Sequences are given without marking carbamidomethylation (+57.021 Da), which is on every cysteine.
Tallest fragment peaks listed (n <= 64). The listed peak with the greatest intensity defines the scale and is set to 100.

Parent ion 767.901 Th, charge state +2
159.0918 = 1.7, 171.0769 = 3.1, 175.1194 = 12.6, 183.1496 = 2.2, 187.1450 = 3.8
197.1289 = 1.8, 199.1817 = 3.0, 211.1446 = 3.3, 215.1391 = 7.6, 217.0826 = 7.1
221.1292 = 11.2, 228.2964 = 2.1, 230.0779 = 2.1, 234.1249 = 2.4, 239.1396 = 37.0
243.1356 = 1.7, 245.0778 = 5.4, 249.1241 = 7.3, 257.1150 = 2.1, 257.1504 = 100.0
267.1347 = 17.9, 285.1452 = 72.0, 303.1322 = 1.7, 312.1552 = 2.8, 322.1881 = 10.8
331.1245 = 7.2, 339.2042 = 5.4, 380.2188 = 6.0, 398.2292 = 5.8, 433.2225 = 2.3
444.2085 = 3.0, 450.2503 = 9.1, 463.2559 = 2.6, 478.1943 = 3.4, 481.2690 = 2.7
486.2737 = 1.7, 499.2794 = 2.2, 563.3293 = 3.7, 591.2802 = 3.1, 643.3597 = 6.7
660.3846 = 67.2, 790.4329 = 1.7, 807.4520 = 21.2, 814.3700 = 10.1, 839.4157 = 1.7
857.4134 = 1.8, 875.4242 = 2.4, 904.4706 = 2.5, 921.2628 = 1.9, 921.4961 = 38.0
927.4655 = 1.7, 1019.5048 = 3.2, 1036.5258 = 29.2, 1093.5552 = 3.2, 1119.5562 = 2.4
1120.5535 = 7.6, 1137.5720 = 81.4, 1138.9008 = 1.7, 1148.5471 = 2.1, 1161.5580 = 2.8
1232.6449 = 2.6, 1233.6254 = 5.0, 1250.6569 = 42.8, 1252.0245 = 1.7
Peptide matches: {"(+42.01)-EIITDNFPIQFR": "toss-up"}
Fragment annotation:
257.15  a_2
1137.57  y_9
285.15  b_2
660.38  y_5
1250.66  y_10
921.50  y_7
1036.53  y_8
807.45  y_6
267.13  b_2-18
175.12  y_1
322.19  y_2
450.25  y_3
215.14  internal-IT
1120.55  y_9-17
331.12  internal-TDN
217.08  internal-TD
643.36  y_5-17
380.22  b_3-18
398.23  b_3
339.20  internal-PIQ
1233.63  y_10-17
187.15  internal-IT-28
563.33  y_4
478.19  internal-TDNF
211.14  internal-PI
1019.50  y_8-17
444.21  internal-ITDN
481.27  b_4-18
1232.64  y_10-18
904.47  y_7-17
1119.56  y_9-18
875.42  b_7
433.22  y_3-17
183.15  internal-PI-28
499.28  b_4
230.08  internal-DN
857.41  b_7-18
197.13  internal-IT-18
486.27  internal-FPIQ
790.43  y_6-17

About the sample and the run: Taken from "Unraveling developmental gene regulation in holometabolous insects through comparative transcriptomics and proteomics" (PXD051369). Material from Bombyx mori was analysed. The sample: material: whole animal; time: pupa, day 3 post-pupation; stage: pupa. Digestion enzyme: trypsin. Instrument used: Orbitrap Exploris 480. Fragmentation used: HCD.